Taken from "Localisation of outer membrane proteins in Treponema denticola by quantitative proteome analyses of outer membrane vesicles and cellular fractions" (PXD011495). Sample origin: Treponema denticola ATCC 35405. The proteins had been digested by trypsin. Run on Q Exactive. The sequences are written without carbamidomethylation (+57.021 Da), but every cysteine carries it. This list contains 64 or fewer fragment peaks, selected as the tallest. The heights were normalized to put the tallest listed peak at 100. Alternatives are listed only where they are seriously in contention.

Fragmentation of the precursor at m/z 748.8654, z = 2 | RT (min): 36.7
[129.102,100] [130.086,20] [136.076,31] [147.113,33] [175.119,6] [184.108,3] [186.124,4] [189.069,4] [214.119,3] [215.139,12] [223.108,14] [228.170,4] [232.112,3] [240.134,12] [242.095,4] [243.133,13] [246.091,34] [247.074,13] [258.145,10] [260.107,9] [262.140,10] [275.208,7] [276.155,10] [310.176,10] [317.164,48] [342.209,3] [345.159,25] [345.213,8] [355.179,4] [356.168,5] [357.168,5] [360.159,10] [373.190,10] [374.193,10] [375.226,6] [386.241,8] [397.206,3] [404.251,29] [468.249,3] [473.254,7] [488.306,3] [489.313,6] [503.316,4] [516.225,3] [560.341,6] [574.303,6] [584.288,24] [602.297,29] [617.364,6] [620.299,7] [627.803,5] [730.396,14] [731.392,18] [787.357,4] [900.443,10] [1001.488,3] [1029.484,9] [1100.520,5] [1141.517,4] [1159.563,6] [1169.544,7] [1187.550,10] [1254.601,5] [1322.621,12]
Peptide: IEISDRADEASYK [99%]
Chemical formula: C63H101N17O25
Precursor mass error: +0.5 ppm
Bond coverage: 7 of 12
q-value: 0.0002
From protein: Conserved domain protein (TDE_1862, Q73LK0)
Residues: 107-119
Interpreted peaks:
[129.102,100](y1-H2O) [130.086,20](y1-NH3) [136.076,31](imm(Y)) [147.113,33](y1) [175.119,6](unassigned) [184.108,3](unassigned) [186.124,4](unassigned) [189.069,4](unassigned) [214.119,3](unassigned) [215.139,12](a2) [223.108,14](unassigned) [228.170,4](unassigned) [232.112,3](unassigned) [240.134,12](unassigned) [242.095,4](unassigned) [243.133,13](b2) [246.091,34](unassigned) [247.074,13](unassigned) [258.145,10](unassigned) [260.107,9](unassigned) [262.140,10](unassigned) [275.208,7](unassigned) [276.155,10](unassigned) [310.176,10](y2) [317.164,48](unassigned) [342.209,3](unassigned) [345.159,25](unassigned) [345.213,8](unassigned) [355.179,4](unassigned) [356.168,5](unassigned) [357.168,5](unassigned) [360.159,10](unassigned) [373.190,10](unassigned) [374.193,10](unassigned) [375.226,6](unassigned) [386.241,8](unassigned) [397.206,3](y3) [404.251,29](unassigned) [468.249,3](y4) [473.254,7](unassigned) [488.306,3](unassigned) [489.313,6](unassigned) [503.316,4](unassigned) [516.225,3](unassigned) [560.341,6](unassigned) [574.303,6](unassigned) [584.288,24](unassigned) [602.297,29](unassigned) [617.364,6](unassigned) [620.299,7](unassigned) [627.803,5](y11²⁺) [730.396,14](unassigned) [731.392,18](unassigned) [787.357,4](unassigned) [900.443,10](b8) [1001.488,3](a9) [1029.484,9](b9) [1100.520,5](b10) [1141.517,4](y10) [1159.563,6](a11) [1169.544,7](b11-H2O) [1187.550,10](b11) [1254.601,5](y11) [1322.621,12](unassigned)